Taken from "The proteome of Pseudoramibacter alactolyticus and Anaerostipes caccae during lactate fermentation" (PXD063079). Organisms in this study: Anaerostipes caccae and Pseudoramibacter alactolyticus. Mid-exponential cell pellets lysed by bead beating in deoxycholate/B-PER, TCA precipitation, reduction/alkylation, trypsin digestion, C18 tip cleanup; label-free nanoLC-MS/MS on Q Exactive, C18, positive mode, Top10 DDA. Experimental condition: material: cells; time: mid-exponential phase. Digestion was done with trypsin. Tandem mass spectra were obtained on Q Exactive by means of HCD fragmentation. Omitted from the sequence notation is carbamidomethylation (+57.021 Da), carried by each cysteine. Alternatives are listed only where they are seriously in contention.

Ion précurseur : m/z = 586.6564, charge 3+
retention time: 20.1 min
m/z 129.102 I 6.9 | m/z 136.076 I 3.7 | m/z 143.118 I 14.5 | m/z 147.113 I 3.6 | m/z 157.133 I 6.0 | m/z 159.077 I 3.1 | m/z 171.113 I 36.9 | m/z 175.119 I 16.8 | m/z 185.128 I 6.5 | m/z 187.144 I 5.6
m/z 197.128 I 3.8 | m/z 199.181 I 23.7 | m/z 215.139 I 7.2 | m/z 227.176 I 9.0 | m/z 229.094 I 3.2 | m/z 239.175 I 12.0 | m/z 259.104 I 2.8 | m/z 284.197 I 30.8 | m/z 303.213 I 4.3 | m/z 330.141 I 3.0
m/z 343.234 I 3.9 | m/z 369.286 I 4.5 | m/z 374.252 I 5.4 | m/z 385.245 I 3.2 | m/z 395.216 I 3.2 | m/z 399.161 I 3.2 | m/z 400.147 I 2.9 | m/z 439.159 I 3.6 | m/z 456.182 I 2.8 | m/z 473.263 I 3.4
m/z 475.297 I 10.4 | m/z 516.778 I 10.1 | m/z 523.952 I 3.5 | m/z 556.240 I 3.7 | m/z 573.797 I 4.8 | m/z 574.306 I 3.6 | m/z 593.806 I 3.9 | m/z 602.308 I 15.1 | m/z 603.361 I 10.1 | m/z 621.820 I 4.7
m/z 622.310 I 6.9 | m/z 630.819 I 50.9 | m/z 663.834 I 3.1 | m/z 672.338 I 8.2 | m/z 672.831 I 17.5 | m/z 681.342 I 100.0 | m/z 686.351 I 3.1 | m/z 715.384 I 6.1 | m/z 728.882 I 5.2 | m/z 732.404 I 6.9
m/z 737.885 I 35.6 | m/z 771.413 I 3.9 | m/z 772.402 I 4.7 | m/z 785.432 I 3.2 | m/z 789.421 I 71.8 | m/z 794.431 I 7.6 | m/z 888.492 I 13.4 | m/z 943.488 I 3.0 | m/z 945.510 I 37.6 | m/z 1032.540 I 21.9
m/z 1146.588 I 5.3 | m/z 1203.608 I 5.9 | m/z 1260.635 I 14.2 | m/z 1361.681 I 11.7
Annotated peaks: y1 175.119, y2 303.213, y3 374.252, y4 475.297, y5 603.361, y6 732.404, y7 789.421, y7(2+) 395.216, y8 888.492, y9 945.510, y9(2+) 473.263, y10 1032.540, y10(2+) 516.778, y11 1146.588, y11(2+) 573.797, y12 1203.608, y12(2+) 602.308, y13 1260.635, y13(2+) 630.819, y14 1361.681, y14(2+) 681.342, y15(2+) 737.885, y16(2+) 794.431, b2 171.113, b3 284.197, y6-17 715.384, y7-18 771.413, y7-17 772.402, y13-18(2+) 621.820, y13-17(2+) 622.310, y14-18(2+) 672.338, y14-17(2+) 672.831, y15-18(2+) 728.882, y16-18(2+) 785.432, a2 143.118, int AI-28 157.133, int TG 159.077, int AI 185.128, int IT-28 187.144, int IT-18 197.128, int II-28 199.181, int IT 215.139, int II 227.176, int GGN 229.094, int GNS 259.104, int TGGN 330.141, int IITG 385.245
Proposed sequence: VAIITGGNSGVGEQTAKR
P(correct): 99%
Next best: none
Mass error: +2.4 ppm
Explained intensity: 91%
Bonds covered: 16 of 17
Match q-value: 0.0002
Source protein: Oxidoreductase, short chain dehydrogenase/reductase family protein (ANACAC_00898, B0MBV8)
Position in protein: 30-47
Organism: Anaerostipes caccae
Observed mass: 1756.947 Da
Residues whose order the peaks leave open: V1-A2